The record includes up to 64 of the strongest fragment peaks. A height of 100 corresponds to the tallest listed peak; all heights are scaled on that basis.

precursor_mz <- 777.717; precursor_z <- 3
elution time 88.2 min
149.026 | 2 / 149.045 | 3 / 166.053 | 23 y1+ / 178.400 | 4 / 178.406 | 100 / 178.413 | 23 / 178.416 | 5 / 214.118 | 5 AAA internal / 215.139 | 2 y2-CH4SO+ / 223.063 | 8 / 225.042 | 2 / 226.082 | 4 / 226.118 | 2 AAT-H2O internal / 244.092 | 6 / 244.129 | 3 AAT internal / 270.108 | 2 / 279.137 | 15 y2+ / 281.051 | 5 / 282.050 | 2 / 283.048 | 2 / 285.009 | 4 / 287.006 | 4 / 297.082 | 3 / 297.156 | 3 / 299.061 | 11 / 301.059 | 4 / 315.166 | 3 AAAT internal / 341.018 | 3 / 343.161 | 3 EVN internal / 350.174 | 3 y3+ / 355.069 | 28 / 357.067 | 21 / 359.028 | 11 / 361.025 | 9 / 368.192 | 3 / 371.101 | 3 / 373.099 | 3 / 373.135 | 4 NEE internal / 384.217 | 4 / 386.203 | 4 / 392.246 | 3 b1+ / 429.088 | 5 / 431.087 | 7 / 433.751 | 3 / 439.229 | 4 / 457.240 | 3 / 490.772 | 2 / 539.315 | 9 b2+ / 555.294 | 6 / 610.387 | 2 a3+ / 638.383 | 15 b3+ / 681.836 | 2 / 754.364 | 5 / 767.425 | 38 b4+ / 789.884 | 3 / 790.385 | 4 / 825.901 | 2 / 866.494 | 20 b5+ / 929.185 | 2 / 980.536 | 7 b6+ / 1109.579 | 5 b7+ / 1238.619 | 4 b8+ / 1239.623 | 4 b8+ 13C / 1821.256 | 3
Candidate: (tmtpro)-SFVEVNEEGTEAAAATAAIM(ox) 0.99
Modified residues: a TMTpro tag on the N-terminus and oxidation on M20 | Calculated monoisotopic mass: 2330.1272 Da | Intensity explained: 34% | Source protein: Serpin B6 (SERPINB6, P35237) | Precursor neutral mass: 2330.129 Da | Termini: one end was not made by the enzyme | Stretches of unproven order: G9-A17

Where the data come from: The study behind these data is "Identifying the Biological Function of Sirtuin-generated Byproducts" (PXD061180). The material is from Homo sapiens. The study asks whether O-acetyl-ADP-ribose, a byproduct of sirtuin deacetylation, and related metabolites bind proteins. HCT116 cell lysates were treated with water or each metabolite, heated over a temperature gradient, and the soluble proteome was quantified in one TMTpro multiplex using a proteome integral solubility (PISA) assay. The runs are basic reversed-phase fractions of that single multiplex. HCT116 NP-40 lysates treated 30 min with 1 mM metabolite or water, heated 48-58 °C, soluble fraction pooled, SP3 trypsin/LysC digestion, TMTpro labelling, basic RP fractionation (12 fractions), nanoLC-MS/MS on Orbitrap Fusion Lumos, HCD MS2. Sample details: strain: HCT116; material: cell lysate; extract: soluble fraction after 48-58 °C heat gradient; multiplexed treatments: water control, O-acetyl-ADP-ribose, ADP-ribose, nicotinamide, NAD, AMP (1 mM each). Digest: trypsin. The instrument in this experiment was Orbitrap Fusion Lumos; ions were fragmented by HCD.